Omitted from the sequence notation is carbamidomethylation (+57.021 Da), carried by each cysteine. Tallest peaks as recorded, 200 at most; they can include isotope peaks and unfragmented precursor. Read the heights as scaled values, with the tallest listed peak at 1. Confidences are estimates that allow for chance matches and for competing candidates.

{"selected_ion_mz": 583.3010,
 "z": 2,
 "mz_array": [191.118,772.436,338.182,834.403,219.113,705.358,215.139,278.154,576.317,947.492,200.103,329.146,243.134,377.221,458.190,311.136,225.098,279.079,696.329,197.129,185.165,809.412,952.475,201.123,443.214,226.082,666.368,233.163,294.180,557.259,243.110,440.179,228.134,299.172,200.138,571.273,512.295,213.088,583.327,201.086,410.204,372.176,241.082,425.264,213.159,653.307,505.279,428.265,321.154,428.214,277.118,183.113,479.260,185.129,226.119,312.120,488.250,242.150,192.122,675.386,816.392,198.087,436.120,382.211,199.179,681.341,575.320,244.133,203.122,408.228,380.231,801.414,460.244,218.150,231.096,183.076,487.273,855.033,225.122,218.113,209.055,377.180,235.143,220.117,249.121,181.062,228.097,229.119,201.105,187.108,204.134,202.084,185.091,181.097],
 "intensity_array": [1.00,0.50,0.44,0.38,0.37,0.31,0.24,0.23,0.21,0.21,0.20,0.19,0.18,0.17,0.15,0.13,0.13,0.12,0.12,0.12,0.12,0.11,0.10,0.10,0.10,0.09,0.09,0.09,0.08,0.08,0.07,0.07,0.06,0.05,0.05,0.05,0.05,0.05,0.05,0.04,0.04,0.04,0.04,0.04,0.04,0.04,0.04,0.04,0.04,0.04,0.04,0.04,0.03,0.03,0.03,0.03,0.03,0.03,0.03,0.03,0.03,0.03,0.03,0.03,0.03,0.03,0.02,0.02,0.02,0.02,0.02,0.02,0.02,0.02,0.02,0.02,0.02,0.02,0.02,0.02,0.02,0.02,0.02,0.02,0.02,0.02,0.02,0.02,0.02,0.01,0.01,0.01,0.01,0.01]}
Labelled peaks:
278.154 → y2 +MK
377.221 → y3 +V
505.279 → y4 +Q
576.317 → y5 +A
705.358 → y6 +E
834.403 → y7 +E
947.492 → y8 +L
219.113 → b2 +AF
487.273 → y4-H2O
488.250 → y4-NH3
816.392 → y7-H2O
191.118 → a2
299.172 → internal AQV
311.136 → internal EAQ-H2O
329.146 → internal EAQ
372.176 → internal LEE
428.214 → internal EAQV
443.214 → internal LEEA
458.190 → internal EEAQ
192.122 → a2 isotope
220.117 → b2 isotope
Leading candidate: AFLEEAQVMK
Conf.: confident, 99%
Modified residues: none
Formula: C52H84N12O16S
Monoisotopic mass: 1164.5849 Da
Mass error: +2.2 ppm
Backbone bonds with an ion: 7 of 9
Protein match: Tyrosine-protein kinase Fgr (FGR, P09769)
Protein positions: 302-311
Measured neutral mass: 1164.587 Da
Residues whose order the peaks leave open: A1-F2, M9-K10

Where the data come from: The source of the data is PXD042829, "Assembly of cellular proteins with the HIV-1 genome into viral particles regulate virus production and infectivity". The sample was prepared from Homo sapiens. Experimental condition: strain: SupT1; material: whole-cell lysate; dataset: whole-cell proteome. Enzyme used for proteolysis: trypsin. The instrument in this experiment was Q Exactive. Note that fragments of known charge are reported as if singly charged.